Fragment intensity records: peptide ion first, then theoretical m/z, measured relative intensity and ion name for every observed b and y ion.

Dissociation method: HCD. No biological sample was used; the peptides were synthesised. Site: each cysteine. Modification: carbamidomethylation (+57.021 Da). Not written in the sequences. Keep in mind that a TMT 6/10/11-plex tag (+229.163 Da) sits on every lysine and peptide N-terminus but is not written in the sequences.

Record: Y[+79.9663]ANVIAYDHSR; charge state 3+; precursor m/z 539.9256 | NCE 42
941.469: 10 b6
870.432: 20 b5
861.421: 80 y7
757.348: 370 b4
748.337: 400 y6
677.300: 160 y5
658.280: 1000 b3
544.237: 190 b2
514.237: 120 y4
473.200: 250 b1
399.210: 530 y3
374.672: 20 y6^2
339.154: 30 y5^2
262.151: 80 y2
257.622: 20 y4^2
200.109: 30 y3^2
175.119: 150 y1

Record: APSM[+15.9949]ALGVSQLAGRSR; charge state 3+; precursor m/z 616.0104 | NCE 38
1030.575: 111 y10
874.485: 296 y8
873.470: 185 b7
816.449: 74 b6
787.453: 74 y7
773.412: 185 y15^2
703.365: 296 b5
659.395: 148 y6
632.328: 148 b4
607.852: 259 y12^2
572.333: 111 y11^2
546.311: 222 y5
515.791: 148 y10^2
487.281: 111 y9^2
485.292: 148 b3
475.274: 74 y4
437.746: 296 y8^2
394.230: 148 y7^2
330.201: 74 y6^2
301.207: 1000 b1
273.659: 74 y5^2
262.151: 111 y2
175.119: 407 y1

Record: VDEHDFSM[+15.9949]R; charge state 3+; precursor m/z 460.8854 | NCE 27
671.282: 280 y5
603.769: 20 b8^2
573.308: 460 b3
556.255: 200 y4
530.251: 40 b7^2
486.735: 60 b6^2
469.195: 400 y7^2
444.266: 1000 b2
413.201: 760 b5^2
409.186: 110 y3
404.674: 150 y6^2
355.687: 400 b4^2
329.239: 20 b1
322.154: 10 y2
175.119: 40 y1

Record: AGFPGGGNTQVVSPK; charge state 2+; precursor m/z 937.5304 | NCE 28
1573.854: 60 y14
1516.832: 50 y13
1498.785: 20 b14
1401.732: 280 b13
1369.764: 410 y12
1314.700: 330 b12
1272.711: 50 y11
1215.632: 320 b11
1158.668: 40 y9
1116.564: 280 b10
1101.646: 40 y8
988.505: 80 b9
987.604: 70 y7
887.457: 120 b8
886.556: 70 y6
787.430: 10 y14^2
773.414: 60 b7
758.920: 30 y13^2
758.497: 140 y5
716.393: 60 b6
685.385: 180 y12^2
659.429: 280 y4
602.350: 30 b4
560.361: 620 y3
505.297: 690 b3
473.328: 1000 y2
376.276: 270 y1
358.229: 260 b2
301.207: 150 b1

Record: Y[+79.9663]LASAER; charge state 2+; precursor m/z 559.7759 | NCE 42
944.433: 140 b6
815.390: 110 b5
744.353: 180 b4
657.321: 210 b3
646.352: 120 y6
586.284: 160 b2
533.268: 100 y5
473.200: 210 b1
462.231: 70 y4
375.199: 70 y3
304.162: 80 y2
175.119: 1000 y1

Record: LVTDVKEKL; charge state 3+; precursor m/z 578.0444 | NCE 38
695.440: 385 y8^2
658.397: 539 b4
645.905: 231 y7^2
622.387: 77 b7^2
618.402: 77 y3
595.381: 77 y6^2
557.865: 77 b6^2
537.868: 1000 y5^2
489.360: 154 y2
442.323: 231 b2
343.254: 461 b1

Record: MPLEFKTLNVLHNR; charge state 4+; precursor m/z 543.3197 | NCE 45
966.548: 20 y8
865.500: 40 y7
847.459: 30 b5
816.483: 40 b10^2
766.949: 120 b9^2
752.416: 240 y6
735.941: 50 y10^2
709.928: 60 b8^2
700.390: 320 b4
662.407: 40 y9^2
653.386: 190 b7^2
638.373: 100 y5
602.862: 310 b6^2
571.348: 380 b3
539.305: 320 y4
458.263: 140 b2
426.221: 420 y3
361.211: 1000 b1
289.162: 140 y2
270.156: 50 y4^2
213.614: 130 y3^2
175.119: 670 y1

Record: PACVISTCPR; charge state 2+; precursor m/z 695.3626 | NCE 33
1215.606: 171 b9
1118.554: 400 b8
1063.502: 357 y9
992.465: 486 y8
958.523: 271 b7
857.475: 443 b6
832.435: 329 y7
770.443: 814 b5
733.366: 500 y6
657.359: 1000 b4
620.282: 414 y5
558.291: 700 b3
533.250: 157 y4
432.202: 200 y3
398.260: 571 b2
327.223: 57 b1
272.172: 529 y2
175.119: 300 y1

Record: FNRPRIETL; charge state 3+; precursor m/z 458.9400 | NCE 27
728.430: 375 y6
631.377: 250 y5
450.772: 125 b5^2
442.769: 125 y7^2
324.195: 1000 b3^2
233.150: 375 y2
132.102: 625 y1

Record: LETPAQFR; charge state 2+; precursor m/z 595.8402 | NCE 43
869.493: 110 b6
848.426: 150 y7
741.434: 350 b5
719.383: 260 y6
670.397: 70 b4
618.336: 310 y5
573.345: 1000 b3
521.283: 60 y4
472.297: 780 b2
450.246: 50 y3
343.254: 460 b1
322.187: 180 y2
175.119: 810 y1